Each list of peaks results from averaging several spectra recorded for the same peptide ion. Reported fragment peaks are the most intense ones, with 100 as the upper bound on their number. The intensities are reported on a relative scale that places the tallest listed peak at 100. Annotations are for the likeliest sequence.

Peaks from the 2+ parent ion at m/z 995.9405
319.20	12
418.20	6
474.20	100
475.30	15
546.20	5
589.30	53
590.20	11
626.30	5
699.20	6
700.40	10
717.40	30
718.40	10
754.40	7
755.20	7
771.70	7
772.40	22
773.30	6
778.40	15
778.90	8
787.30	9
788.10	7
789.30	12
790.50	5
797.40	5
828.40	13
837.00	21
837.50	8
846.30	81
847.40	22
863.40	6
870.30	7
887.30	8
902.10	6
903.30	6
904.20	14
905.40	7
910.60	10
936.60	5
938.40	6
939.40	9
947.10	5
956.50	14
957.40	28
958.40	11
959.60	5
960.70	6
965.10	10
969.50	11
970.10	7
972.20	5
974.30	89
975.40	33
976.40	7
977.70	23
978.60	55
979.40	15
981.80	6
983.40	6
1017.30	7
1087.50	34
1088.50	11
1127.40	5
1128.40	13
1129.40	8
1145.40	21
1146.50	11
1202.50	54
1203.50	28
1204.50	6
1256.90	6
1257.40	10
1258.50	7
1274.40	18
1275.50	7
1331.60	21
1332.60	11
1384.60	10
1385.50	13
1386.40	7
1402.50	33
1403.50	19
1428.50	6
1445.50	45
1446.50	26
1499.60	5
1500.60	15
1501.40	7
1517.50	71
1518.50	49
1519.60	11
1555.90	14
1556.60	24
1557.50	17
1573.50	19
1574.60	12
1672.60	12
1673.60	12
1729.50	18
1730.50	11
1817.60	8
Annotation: 474.20 y4; 589.30 y5; 717.40 y6; 846.30 y7; 974.30 y8; 1087.50 y9; 1202.50 y10; 1331.60 y11; 1445.50 y12; 1573.50 y13; 787.30 y13^2+; 1672.60 y14; 837.00 y14^2+; 910.60 y15^2+; 319.20 b3; 418.20 b4; 546.20 b5; 789.30 b7; 904.20 b8; 1017.30 b9; 1145.40 b10; 1274.40 b11; 1402.50 b12; 1517.50 b13; 1729.50 b15; 699.20 y6-H2O; 957.40 y8-NH3; 1428.50 y12-NH3; 1556.60 y13-NH3; 778.40 y13-H2O^2+; 772.40 b7-NH3; 887.30 b8-NH3; 1127.40 b10-H2O; 1128.40 b10-NH3; 1257.40 b11-NH3; 1384.60 b12-H2O; 1385.50 b12-NH3; 1499.60 b13-H2O; 1500.60 b13-NH3; 475.30 y4 isotope; 590.20 y5 isotope; 718.40 y6 isotope; 773.30 b7-NH3 isotope; 847.40 y7 isotope; 958.40 y8-NH3 isotope; 975.40 y8 isotope; 1088.50 y9 isotope; 1129.40 b10-NH3 isotope; 1146.50 b10 isotope; 1203.50 y10 isotope; 1258.50 b11-NH3 isotope; 1275.50 b11 isotope; 1332.60 y11 isotope; 1386.40 b12-NH3 isotope; 1403.50 b12 isotope; 1446.50 y12 isotope; 1501.40 b13-NH3 isotope; 1518.50 b13 isotope; 1557.50 y13-NH3 isotope; 1574.60 y13 isotope; 1673.60 y14 isotope; 1730.50 b15 isotope
Putative peptide: NGFVQNEDIQEQDPDSR (0.99)
Modifications: none
Intensity explained: 79%
Backbone bonds with an ion: 13 of 16
Taxon: Rattus norvegicus

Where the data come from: This one is from Rattus norvegicus. These are CID spectra. Fragment m/z values are accurate only to about 0.5.